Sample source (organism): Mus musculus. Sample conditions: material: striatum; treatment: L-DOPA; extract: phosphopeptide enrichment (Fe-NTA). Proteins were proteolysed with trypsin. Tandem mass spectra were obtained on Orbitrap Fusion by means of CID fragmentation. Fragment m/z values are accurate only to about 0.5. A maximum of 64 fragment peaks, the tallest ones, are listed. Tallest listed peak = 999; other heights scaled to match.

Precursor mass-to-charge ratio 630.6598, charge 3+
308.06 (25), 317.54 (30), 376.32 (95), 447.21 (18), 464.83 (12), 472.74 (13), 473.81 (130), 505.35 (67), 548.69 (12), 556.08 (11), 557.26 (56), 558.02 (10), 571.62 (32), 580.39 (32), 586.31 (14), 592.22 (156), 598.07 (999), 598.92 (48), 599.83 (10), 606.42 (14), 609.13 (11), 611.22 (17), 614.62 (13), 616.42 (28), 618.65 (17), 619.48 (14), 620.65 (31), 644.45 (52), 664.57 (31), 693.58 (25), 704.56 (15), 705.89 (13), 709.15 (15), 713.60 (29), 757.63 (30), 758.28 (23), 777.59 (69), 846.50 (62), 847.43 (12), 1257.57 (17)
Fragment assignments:
317.54	y3++
376.32	y1
473.81	y6++
505.35	y2
557.26	y7++
580.39	b9-H3PO4++
598.07	p-H3PO4+++
616.42	y3-NH3
644.45	b10-H3PO4++
664.57	b4
693.58	b10++
758.28	b11++
777.59	b5
846.50	b6-H3PO4
847.43	b6-H3PO4 isotope
Call: [+229.1629]-YSALLS[+79.9663]PSEQEK[+229.1629] (prob. 98%)
Modifications: a TMT 6/10/11-plex tag on the N-terminus, phosphorylation on S6 and a TMT 6/10/11-plex tag on K12; Mass error: -0.7 ppm; Intensity explained: 74%; Backbone bonds with an ion: 6 of 11; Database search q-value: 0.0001; Source protein: Arf-GAP with coiled-coil, ANK repeat and PH domain-containing protein 2 (Acap2, Q6ZQK5); Protein positions: 516-527